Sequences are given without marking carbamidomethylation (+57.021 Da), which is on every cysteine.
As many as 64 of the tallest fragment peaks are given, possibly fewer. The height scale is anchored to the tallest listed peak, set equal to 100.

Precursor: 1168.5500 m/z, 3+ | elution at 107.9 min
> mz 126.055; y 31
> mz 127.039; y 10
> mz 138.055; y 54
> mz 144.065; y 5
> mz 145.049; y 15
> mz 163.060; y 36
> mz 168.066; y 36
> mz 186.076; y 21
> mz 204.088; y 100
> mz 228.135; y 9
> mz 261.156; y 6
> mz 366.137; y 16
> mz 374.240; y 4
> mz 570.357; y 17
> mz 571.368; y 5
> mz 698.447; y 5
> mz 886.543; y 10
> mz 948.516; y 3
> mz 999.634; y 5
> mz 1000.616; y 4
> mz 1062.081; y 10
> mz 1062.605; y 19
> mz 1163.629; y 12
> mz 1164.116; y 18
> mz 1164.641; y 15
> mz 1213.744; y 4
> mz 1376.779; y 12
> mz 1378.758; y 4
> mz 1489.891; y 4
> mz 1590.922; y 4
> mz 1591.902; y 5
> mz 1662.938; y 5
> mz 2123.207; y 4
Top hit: N[Glycan:HexNAc2Hex6]LSFATIYDVLSTKPVLNK picked at isotope +2, 0.90
Modifications: an N-glycan of composition HexNAc2Hex6 on N1
Calculated monoisotopic mass: 3500.6431 Da
Protein: Acid ceramidase (Asah1, Q6P7S1)
Position in protein: 347-365
Stretches of unproven order: N1-L2, S3-A5, Y8-V10, S12-T13, P15-V16, N18-K19
Peak labels: 204.09: HexNAc oxonium, 138.06: HexNAc fragment oxonium, 168.07: HexNAc-2H2O oxonium, 186.08: HexNAc-H2O oxonium, 570.36: y5, 366.14: HexHexNAc oxonium, 1376.78: y12, 1163.63: Y1^2+, 1062.08: Y0^2+, 886.54: y8, 228.14: b2, 261.16: y2, 999.63: y9, 698.45: y6, 144.07: HexNAc fragment oxonium, 1590.92: y14, 374.24: y3, 2123.21: Y0, 1489.89: y13, 948.52: y17^2+

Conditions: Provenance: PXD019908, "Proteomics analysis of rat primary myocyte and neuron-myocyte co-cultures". organism=Rattus norvegicus. Proteolysis was carried out with trypsin. Tandem mass spectra were obtained on Q Exactive.